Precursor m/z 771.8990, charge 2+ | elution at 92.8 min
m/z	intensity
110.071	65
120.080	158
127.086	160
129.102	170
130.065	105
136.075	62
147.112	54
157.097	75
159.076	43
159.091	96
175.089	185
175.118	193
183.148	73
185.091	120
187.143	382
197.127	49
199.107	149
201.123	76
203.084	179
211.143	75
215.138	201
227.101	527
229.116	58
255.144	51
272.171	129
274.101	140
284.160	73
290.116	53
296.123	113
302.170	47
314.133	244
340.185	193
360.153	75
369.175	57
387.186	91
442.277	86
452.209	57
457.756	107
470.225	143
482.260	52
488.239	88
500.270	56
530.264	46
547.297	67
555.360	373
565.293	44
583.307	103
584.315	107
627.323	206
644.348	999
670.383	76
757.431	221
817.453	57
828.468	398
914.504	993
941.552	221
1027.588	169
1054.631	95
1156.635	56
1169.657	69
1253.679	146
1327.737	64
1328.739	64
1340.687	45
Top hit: AMSPELPFDIGLPR
Chance of being right: 99%
PTMs: none
Molecular formula: C70H111N17O20S
Calculated monoisotopic mass: 1541.7912 Da
Precursor mass error: -5.0 ppm
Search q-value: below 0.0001
From protein: Uncharacterized protein (NITMOv2_1981, A0A0K2GBS0)
Position in protein: 277-290
Ion assignments:
110.071	65	?
120.080	158	imm(F)
127.086	160	?
129.102	170	?
130.065	105	?
136.075	62	?
147.112	54	?
157.097	75	?
159.076	43	?
159.091	96	?
175.089	185	a2
175.118	193	y1
183.148	73	?
185.091	120	?
187.143	382	?
197.127	49	?
199.107	149	?
201.123	76	?
203.084	179	b2
211.143	75	?
215.138	201	?
227.101	527	?
229.116	58	?
255.144	51	y2-NH3
272.171	129	y2
274.101	140	?
284.160	73	?
290.116	53	b3
296.123	113	int. SPE-H2O
302.170	47	?
314.133	244	int. SPE
340.185	193	int. PEL
360.153	75	int. PFD
369.175	57	?
387.186	91	?
442.277	86	y4
452.209	57	?
457.756	107	y8^2
470.225	143	?
482.260	52	?
488.239	88	?
500.270	56	?
530.264	46	?
547.297	67	?
555.360	373	y5
565.293	44	?
583.307	103	?
584.315	107	?
627.323	206	?
644.348	999	?
670.383	76	y6
757.431	221	?
817.453	57	y7
828.468	398	?
914.504	993	y8
941.552	221	?
1027.588	169	y9
1054.631	95	?
1156.635	56	y10
1169.657	69	?
1253.679	146	y11
1327.737	64	?
1328.739	64	?
1340.687	45	?
Likely also present: TLSADLLALPPFQR, 2+, precursor 771.43. Ions: b2 at 215.138, b3 at 302.170, y4 at 547.297, y5 at 644.348, y6 at 757.431, y7 at 828.468, y8 at 941.552, y9 at 1054.631, y10 at 1169.657, y12 at 1327.737

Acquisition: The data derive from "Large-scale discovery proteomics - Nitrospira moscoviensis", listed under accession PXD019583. Origin (species): Nitrospira moscoviensis. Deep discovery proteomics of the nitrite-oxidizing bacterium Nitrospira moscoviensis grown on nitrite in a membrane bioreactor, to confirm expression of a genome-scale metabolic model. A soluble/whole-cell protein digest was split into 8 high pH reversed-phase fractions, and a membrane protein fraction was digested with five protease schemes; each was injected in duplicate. The sample: run type: fraction series; strain: M-1; genome: NZ_CP011801.1; material: cells; medium: NOB mineral salts medium with nitrite; setting: membrane bioreactor, steady state; extract: soluble protein fraction, high pH reversed-phase fractionated; fraction: high pH fraction 6. Enzyme: trypsin. Measured on Q Exactive.